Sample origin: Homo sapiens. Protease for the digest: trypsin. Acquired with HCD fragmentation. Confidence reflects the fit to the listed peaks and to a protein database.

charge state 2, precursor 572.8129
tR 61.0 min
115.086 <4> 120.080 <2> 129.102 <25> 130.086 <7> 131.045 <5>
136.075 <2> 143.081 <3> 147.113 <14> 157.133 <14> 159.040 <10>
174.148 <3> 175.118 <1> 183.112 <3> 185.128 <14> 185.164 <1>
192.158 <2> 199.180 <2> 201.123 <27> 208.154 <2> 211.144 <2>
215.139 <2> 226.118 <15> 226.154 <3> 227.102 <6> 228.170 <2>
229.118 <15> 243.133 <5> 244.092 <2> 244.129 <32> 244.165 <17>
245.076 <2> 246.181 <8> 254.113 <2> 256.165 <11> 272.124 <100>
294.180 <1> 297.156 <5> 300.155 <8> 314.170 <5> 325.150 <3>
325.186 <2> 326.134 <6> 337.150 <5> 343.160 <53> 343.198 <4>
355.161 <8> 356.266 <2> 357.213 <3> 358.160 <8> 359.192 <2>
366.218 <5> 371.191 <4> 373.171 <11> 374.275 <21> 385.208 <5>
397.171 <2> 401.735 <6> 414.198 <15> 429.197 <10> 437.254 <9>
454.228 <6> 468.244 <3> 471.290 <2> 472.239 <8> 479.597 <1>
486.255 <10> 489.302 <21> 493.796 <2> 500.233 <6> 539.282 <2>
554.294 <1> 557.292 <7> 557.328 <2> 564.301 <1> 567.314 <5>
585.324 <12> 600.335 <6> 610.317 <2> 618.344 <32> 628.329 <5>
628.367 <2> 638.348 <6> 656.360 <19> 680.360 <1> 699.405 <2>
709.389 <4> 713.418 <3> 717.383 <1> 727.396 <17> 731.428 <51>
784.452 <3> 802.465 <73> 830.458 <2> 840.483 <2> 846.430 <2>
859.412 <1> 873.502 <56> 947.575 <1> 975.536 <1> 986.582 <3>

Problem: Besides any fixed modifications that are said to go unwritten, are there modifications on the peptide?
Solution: Yes, namely carbamylation on the N-terminus.

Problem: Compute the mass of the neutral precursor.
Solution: Applying (m/z − 1.00728) × 2 yields 1143.611 Da.

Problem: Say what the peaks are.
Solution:
- internal AA-CO, 115.086
- y1-H2O, 129.102
- y1-NH3, 130.086
- a1, 131.045
- internal AA, 143.081
- y1, 147.113
- internal LA-CO, 157.133
- b1, 159.040
- internal LA, 185.128
- internal LE-CO, 215.139
- y2-H2O, 228.170
- internal LE, 243.133
- a2, 244.129
- internal ED, 245.076
- y2, 246.181
- b2-H2O, 254.113
- internal LAA, 256.165
- b2, 272.124
- internal ALE, 314.170
- b3-H2O, 325.150
- b3, 343.160
- internal DKV, 343.198
- internal EDK-H2O, 355.161
- y3-H2O, 356.266
- y6-H2O²⁺, 357.213
- internal LED, 358.160
- y6²⁺, 366.218
- internal EDK, 373.171
- y3, 374.275
- internal AALE, 385.208
- y7²⁺, 401.735
- b4, 414.198
- internal ALED, 429.197
- y8²⁺, 437.254
- y4-H2O, 471.290
- internal EDKV, 472.239
- internal LEDK, 486.255
- y4, 489.302
- y9²⁺, 493.796
- parent-NH3²⁺, 564.301
- y5-H2O, 600.335
- y5, 618.344
- y6-H2O, 713.418
- y6, 731.428
- y7-H2O, 784.452
- y7, 802.465
- y8, 873.502
- y9, 986.582

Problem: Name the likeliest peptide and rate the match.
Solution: [Carbamyl]-DLAALEDKVK
Confidence in the match: 0.99

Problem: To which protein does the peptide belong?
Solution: Spectrin alpha chain, non-erythrocytic 1 (SPTAN1, Q13813), residues 303 to 312.

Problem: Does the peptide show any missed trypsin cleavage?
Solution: 1 in total, after K8.

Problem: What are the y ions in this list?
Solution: y1, y2, y3, y4, y5, y6, y7, y8 and y9.

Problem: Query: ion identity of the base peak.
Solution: Assignment for m/z 272.124: b2, i.e. the first 2 residues (DL), charge 1+.